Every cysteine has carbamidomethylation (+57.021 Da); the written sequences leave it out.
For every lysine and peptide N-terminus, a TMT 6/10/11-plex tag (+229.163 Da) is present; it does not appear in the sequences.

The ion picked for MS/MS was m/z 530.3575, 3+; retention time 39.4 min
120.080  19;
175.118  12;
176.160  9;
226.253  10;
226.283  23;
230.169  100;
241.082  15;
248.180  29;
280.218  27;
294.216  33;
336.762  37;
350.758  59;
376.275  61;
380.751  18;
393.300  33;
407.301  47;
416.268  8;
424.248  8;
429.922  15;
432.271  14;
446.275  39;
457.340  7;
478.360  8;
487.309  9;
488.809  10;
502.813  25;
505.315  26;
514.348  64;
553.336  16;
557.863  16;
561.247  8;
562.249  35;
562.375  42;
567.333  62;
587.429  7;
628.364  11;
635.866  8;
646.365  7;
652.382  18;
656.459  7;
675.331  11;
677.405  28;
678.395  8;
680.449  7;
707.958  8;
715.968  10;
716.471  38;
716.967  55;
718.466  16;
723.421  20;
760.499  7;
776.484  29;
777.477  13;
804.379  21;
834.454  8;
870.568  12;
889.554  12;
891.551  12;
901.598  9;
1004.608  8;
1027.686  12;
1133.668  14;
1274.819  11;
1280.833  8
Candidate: KLIVDSVK
Match confidence: 0.99
Modified residues: only the fixed ones
Monoisotopic mass: 1588.0532 Da
From protein: Double-strand-break repair protein rad21 homolog (RAD21, O60216)
Species: Homo sapiens
Observed mass: 1588.051 Da
Residues the ladder does not order: none
Assignments: cleaved tag at 230.169, b_1++ at 294.216, b_2++ at 350.758, y_1 at 376.275, b_3++ at 407.301, b_5++ at 514.348, b_6++ at 557.863, y_3 at 562.375, b_1 at 587.429, y_4 at 677.405, y_6 at 889.554, b_5 at 1027.686

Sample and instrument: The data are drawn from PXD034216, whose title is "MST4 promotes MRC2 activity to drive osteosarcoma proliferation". The biological source of the sample is Homo sapiens. Digestion protease: trypsin. Instrument: Orbitrap Fusion (fragmentation by HCD).